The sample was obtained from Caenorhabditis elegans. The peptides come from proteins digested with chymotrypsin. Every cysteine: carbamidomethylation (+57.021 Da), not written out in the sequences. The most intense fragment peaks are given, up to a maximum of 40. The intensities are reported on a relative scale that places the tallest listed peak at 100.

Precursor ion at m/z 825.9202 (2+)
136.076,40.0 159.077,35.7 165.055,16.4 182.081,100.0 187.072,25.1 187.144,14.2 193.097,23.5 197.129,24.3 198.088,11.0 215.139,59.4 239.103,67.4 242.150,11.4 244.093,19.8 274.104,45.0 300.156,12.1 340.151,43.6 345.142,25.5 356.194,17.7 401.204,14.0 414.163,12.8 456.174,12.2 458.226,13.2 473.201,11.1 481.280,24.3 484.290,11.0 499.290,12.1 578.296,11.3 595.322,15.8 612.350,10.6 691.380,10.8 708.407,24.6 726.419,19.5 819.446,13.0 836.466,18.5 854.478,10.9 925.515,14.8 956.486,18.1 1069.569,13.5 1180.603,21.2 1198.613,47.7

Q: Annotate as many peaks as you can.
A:
182.08,y1
239.10,y2
215.14,a2
1198.61,b11
274.10,int(SGE)
340.15,y3
136.08,imm. Y
159.08,int(AS)
345.14,int(ASGE)
187.07,int(GE)
708.41,b6-H2O
481.28,b4-H2O
1180.60,b11-H2O
726.42,b6
836.47,b7-H2O
356.19,int(QNL)
595.32,b5-H2O
925.52,b8
401.20,int(GEIT)
1069.57,b10
499.29,b4
300.16,int(GEI)
242.15,int(LQ)
484.29,int(LKQN)
854.48,b7

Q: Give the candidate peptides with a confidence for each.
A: ELKQNLQASGEITGY 99%